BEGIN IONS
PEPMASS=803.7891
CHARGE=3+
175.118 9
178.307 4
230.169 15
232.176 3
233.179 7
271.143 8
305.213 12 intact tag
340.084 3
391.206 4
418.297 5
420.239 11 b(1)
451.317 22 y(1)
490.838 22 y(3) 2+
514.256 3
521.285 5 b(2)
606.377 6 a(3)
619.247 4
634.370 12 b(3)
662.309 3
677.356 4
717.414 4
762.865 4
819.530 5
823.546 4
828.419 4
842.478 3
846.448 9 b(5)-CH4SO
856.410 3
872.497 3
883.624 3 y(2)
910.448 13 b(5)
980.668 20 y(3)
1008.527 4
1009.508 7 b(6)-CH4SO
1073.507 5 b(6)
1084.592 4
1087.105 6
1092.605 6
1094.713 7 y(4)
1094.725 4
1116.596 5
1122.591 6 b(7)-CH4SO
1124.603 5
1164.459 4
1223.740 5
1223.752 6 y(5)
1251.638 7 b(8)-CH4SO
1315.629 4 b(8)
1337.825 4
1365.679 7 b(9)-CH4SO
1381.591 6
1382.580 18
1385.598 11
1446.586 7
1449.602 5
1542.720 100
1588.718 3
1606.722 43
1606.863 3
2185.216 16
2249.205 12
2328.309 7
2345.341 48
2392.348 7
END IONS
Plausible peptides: {"(tmtpro)-DTLM(ox)EYLENPK(tmtpro)K(tmtpro)": "almost certain, 99%"}
Modified residues: a TMTpro tag on the N-terminus, oxidation on M4, a TMTpro tag on K11 and a TMTpro tag on K12
Chemical formula: C89[13C]21H180N18[15N]6O32S
Mass error: +0.5 ppm
Bonds covered: 10 of 11
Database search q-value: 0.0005
Protein match: Cytochrome c, somatic (Cycs, P62897)
Protein positions: 63-74
Protein's organism: Mus musculus
Peptide ends: one end was not made by the enzyme
Stretches of unproven order: M4-E5

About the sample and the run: The sample is from Mus musculus. Experimental condition: strain: C57BL/6J; genotype: wild type; mixed in run: ages 6, 15, 24 and 30 months. Proteins were digested with trypsin. Instrument used: Orbitrap Fusion Lumos.